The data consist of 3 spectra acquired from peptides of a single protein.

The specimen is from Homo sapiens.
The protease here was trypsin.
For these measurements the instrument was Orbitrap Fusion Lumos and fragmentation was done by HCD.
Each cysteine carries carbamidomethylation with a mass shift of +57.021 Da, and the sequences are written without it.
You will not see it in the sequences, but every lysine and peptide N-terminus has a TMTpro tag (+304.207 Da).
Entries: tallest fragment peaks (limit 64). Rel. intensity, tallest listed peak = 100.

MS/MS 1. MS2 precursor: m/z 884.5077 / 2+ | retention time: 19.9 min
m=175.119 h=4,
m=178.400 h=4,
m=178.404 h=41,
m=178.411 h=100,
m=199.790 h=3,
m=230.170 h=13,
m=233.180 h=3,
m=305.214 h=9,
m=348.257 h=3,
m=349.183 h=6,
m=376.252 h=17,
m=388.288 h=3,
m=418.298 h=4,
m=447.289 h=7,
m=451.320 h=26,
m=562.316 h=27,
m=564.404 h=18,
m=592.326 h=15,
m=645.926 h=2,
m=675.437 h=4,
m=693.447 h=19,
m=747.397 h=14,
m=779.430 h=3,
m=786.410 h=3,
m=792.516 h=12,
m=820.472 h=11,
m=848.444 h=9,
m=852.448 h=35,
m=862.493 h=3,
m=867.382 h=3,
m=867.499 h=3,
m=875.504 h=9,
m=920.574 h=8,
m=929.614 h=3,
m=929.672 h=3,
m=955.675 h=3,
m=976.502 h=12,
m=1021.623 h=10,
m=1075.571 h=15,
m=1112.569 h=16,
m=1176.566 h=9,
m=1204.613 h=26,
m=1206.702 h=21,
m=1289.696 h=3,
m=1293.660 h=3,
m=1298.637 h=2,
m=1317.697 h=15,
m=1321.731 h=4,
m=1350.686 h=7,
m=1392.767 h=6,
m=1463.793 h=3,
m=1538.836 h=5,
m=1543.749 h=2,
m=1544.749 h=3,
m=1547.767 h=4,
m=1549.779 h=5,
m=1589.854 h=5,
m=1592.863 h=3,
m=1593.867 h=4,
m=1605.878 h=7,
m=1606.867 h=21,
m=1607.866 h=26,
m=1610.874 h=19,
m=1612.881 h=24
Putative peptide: AADGQTQVEIK
Confidence: 99%
Alternatives: nothing close
Matched peaks: 305.214 whole tag, 348.257 a1, 376.252 b1, 447.289 b2, 451.320 y1, 562.316 b3, 564.404 y2, 675.437 y3-H2O, 693.447 y3, 747.397 b5, 792.516 y4, 848.444 b6, 875.504 prec-H2O++, 920.574 y5, 976.502 b7, 1021.623 y6, 1075.571 b8, 1204.613 b9, 1206.702 y8, 1289.696 a10, 1317.697 b10, 1321.731 y9, 1392.767 y10

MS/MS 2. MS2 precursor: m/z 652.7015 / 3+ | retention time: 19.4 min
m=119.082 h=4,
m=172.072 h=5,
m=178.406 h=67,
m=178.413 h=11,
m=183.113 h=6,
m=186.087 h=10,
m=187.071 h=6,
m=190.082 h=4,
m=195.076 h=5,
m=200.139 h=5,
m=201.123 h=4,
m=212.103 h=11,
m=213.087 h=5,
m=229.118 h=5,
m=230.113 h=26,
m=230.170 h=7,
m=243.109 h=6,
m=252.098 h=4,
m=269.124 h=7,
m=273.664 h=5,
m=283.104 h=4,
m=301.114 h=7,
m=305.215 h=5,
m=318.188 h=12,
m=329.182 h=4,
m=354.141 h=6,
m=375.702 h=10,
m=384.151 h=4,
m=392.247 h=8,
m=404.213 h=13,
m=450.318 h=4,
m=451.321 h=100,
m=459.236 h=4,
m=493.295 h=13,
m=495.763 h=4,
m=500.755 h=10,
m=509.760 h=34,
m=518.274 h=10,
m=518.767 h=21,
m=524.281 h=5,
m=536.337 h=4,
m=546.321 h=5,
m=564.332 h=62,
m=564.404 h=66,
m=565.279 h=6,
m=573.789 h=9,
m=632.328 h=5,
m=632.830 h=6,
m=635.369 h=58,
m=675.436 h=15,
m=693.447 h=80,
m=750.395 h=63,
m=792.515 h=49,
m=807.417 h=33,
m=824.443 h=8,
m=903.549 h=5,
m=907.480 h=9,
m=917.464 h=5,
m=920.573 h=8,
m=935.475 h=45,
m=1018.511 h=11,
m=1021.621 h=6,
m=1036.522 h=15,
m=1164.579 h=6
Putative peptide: STAADGQTQVEIK
Confidence: 99%
Alternatives: nothing close
Matched peaks: 186.087 internal GQ, 187.071 internal AD, 201.123 internal VE-CO, 212.103 internal QT-H2O, 229.118 internal VE, 230.113 internal QT, 301.114 internal DGQ, 305.215 whole tag, 329.182 internal TQV, 392.247 b1, 451.321 y1, 493.295 b2, 536.337 a3, 546.321 b3-H2O, 564.332 b3, 564.404 y2, 635.369 b4, 675.436 y3-H2O, 693.447 y3, 750.395 b5, 792.515 y4, 807.417 b6, 903.549 y5-NH3, 907.480 a7, 917.464 b7-H2O, 920.573 y5, 935.475 b7, 1018.511 b8-H2O, 1021.621 y6, 1036.522 b8, 1164.579 b9

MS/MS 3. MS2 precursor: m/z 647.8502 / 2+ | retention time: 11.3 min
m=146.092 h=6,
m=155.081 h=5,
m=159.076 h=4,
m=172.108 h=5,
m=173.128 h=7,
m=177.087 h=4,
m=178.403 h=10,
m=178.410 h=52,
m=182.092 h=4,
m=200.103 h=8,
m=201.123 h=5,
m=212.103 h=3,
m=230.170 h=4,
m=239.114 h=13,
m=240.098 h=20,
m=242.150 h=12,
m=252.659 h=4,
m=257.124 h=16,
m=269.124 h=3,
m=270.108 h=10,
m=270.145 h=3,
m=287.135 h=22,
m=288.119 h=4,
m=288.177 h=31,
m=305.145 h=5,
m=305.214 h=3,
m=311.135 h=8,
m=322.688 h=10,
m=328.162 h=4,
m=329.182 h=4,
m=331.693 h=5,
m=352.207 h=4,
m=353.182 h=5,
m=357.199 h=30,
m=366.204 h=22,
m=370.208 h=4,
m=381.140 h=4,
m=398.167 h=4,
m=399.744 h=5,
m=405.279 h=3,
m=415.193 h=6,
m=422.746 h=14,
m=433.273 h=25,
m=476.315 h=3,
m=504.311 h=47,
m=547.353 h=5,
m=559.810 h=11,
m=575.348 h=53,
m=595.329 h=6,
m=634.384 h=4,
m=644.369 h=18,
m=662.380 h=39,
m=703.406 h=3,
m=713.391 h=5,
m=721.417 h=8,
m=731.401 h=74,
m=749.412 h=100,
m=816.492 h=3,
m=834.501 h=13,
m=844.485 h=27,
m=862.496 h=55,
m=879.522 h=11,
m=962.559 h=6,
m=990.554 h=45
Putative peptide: QAASSLQQAS
Confidence: 99%
Alternatives: nothing close
Matched peaks: 159.076 y2-H2O, 172.108 internal QA-CO, 173.128 internal SL-CO, 177.087 y2, 200.103 internal QA, 201.123 internal SL, 242.150 internal LQ, 257.124 internal QQ, 287.135 y3-H2O, 288.119 y3-NH3, 305.145 y3, 305.214 whole tag, 328.162 internal QQA, 329.182 internal SLQ, 370.208 internal LQQ, 405.279 a1, 415.193 y4-H2O, 433.273 b1, 476.315 a2, 504.311 b2, 547.353 a3, 575.348 b3, 634.384 a4, 644.369 b4-H2O, 662.380 b4, 721.417 a5, 731.401 b5-H2O, 749.412 b5, 834.501 a6, 844.485 b6-H2O, 862.496 b6, 962.559 a7, 990.554 b7

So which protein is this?
Stress-70 protein, mitochondrial (HSPA9, P38646).

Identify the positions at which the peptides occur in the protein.
STAADGQTQVEIK (473-485), AADGQTQVEIK (475-485), QAASSLQQAS (635-644).

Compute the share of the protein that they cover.
3% of the sequence (23 out of 679 residues).